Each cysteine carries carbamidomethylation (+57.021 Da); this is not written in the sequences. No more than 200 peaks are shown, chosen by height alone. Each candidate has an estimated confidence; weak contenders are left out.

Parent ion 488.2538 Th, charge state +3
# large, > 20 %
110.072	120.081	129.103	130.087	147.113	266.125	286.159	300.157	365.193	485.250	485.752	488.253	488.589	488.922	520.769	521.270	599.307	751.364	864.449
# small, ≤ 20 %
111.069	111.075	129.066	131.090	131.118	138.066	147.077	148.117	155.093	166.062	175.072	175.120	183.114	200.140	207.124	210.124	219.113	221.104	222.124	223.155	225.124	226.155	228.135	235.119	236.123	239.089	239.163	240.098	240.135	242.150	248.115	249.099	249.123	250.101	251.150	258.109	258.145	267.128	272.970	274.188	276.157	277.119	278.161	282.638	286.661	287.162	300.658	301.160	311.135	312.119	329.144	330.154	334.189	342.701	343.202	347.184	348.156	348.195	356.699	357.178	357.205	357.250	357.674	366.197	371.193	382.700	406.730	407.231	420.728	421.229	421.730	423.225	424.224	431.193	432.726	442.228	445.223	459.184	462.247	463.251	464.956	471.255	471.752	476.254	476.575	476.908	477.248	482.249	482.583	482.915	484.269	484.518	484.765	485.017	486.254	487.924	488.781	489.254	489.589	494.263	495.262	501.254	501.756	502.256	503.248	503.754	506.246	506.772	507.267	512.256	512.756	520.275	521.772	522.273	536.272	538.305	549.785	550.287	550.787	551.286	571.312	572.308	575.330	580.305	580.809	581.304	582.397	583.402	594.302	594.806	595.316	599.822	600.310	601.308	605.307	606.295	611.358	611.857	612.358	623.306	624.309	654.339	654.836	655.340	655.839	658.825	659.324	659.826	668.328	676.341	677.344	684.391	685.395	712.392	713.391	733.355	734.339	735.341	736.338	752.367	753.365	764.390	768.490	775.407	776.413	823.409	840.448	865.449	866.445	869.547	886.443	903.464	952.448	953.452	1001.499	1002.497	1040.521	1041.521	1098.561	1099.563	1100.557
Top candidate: HQVPHIQQ(deam)AFEK, 99%
Elemental formula: C66H99N19O19
Precursor mass error: +2.1 ppm
Explained intensity: 80%
Cleavages seen: 10 of 11
Species: Homo sapiens
Order taken from the database: H1-Q2
Matched peaks: y1 at 147.113, y2 at 276.157, y3 at 423.225, y4 at 494.263, y5 at 623.306, y6 at 751.364, y7 at 864.449, y7^2+ at 432.726, y8 at 1001.499, y8^2+ at 501.254, y9 at 1098.561, y9^2+ at 549.785, b2 at 266.125, b3 at 365.193, b4 at 462.247, b5 at 599.307, b5^2+ at 300.157, b6 at 712.392, b6^2+ at 356.699, b7 at 840.448, b7^2+ at 420.728, b8^2+ at 485.250, b9 at 1040.521, b9^2+ at 520.769, b10^2+ at 594.302, b11^2+ at 658.825, y1-H2O at 129.103, y1-NH3 at 130.087, y2-H2O at 258.145, y4-H2O at 476.254, y6-H2O at 733.355, y6-NH3 at 734.339, y11-H2O^2+ at 654.339, y11-NH3^2+ at 654.836, b2-H2O at 248.115, b2-NH3 at 249.099, b3-H2O at 347.184, b4-NH3 at 445.223, b9-NH3^2+ at 512.256, a5 at 571.312, a6 at 684.391, p-H2O^3+ at 482.249, p-NH3^3+ at 482.583, p^3+ at 488.253, int. QV-CO at 200.140, int. PH-CO at 207.124, int. AF at 219.113, int. HI-CO at 223.155, int. QV at 228.135, int. PH at 235.119, int. IQ at 242.150, int. FE-CO at 249.123, int. HI at 251.150, int. QQ(deam) at 258.109, int. FE at 277.119, int. QQ(deam)A at 329.144, int. VPH at 334.189, int. Q(deam)AF at 348.156, int. IQQ(deam) at 371.193, int. IQQ(deam)A at 442.228, int. PHIQQ(deam) at 605.307, int. PHIQQ(deam)A at 676.341, imm. H at 110.072, imm. F at 120.081, imm. H M+1 at 111.075, y1-NH3 M+1 at 131.090, y1 M+1 at 148.117, int. PH M+1 at 236.123, b2-NH3 M+1 at 250.101, b2 M+1 at 267.128, b5^2+ M+1 at 300.658, b5^2+ M+2 at 301.160, b3 M+1 at 366.197, b7^2+ M+1 at 421.229, b7^2+ M+2 at 421.730, b4 M+1 at 463.251, p-NH3^3+ M+1 at 482.915, b8^2+ M+1 at 485.752, b8^2+ M+2 at 486.254, p^3+ M+1 at 488.589, p^3+ M+2 at 488.922, p^3+ M+3 at 489.254, y4 M+1 at 495.262, y8^2+ M+1 at 501.756, y8^2+ M+2 at 502.256, b9-NH3^2+ M+1 at 512.756, b9^2+ M+1 at 521.270, b9^2+ M+2 at 521.772, b9^2+ M+3 at 522.273, y9^2+ M+1 at 550.287, y9^2+ M+2 at 550.787, y9^2+ M+3 at 551.286, b10^2+ M+1 at 594.806, b5 M+1 at 600.310, b5 M+2 at 601.308, y5 M+1 at 624.309, y11-NH3^2+ M+1 at 655.340, y11-NH3^2+ M+2 at 655.839, b11^2+ M+1 at 659.324, b11^2+ M+2 at 659.826, int. PHIQQ(deam)A M+1 at 677.344, a6 M+1 at 685.395, b6 M+1 at 713.391, y6-NH3 M+1 at 735.341, y6-NH3 M+2 at 736.338, y6 M+1 at 752.367, y6 M+2 at 753.365, y7 M+1 at 865.449, y7 M+2 at 866.445, y8 M+1 at 1002.497, b9 M+1 at 1041.521, y9 M+1 at 1099.563, y9 M+2 at 1100.557

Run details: The material is from Homo sapiens. Proteins were proteolysed with trypsin. Fragmentation was carried out by HCD.